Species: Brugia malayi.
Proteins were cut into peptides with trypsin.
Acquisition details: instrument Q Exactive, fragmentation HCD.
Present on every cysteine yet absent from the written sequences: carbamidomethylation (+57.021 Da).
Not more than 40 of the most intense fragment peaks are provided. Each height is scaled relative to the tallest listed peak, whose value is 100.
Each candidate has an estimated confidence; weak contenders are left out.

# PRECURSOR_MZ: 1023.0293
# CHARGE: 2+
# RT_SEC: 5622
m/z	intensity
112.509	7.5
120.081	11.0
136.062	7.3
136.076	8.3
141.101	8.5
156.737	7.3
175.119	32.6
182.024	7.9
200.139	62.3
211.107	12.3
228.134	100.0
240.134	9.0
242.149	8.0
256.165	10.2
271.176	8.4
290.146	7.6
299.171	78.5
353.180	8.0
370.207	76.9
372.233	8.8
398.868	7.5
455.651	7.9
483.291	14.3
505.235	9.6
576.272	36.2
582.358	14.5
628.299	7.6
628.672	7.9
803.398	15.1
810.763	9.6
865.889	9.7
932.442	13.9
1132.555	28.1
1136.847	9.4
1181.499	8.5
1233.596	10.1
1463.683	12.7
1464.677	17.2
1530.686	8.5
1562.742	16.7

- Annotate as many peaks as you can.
  228.134 [b_2], 299.171 [b_3], 370.207 [b_4], 200.139 [a_2], 576.272 [y_5], 175.119 [y_1], 1132.555 [y_10], 1464.677 [y_13 iso1], 803.398 [y_7], 582.358 [b_6], 483.291 [b_5], 932.442 [y_8], 1463.683 [y_13], 211.107 [b_2-NH3], 256.165 [internal-LAA], 1233.596 [y_11], 505.235 [y_4], 271.176 [a_3], 353.180 [b_4-NH3], 290.146 [y_2]

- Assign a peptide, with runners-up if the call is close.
  NLAAIVETTTVENIATNDR
Assignment confidence: 99%
Competing matches: none

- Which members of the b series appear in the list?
  b2, b3, b4, b5 and b6.

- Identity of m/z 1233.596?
  m/z 1233.596 represents y_11, namely the last 11 residues (TTVENIATNDR), charge 1+.

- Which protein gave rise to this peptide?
  Bm4962 (Bm4962, A0A0K0JGX1), residues 16 to 34.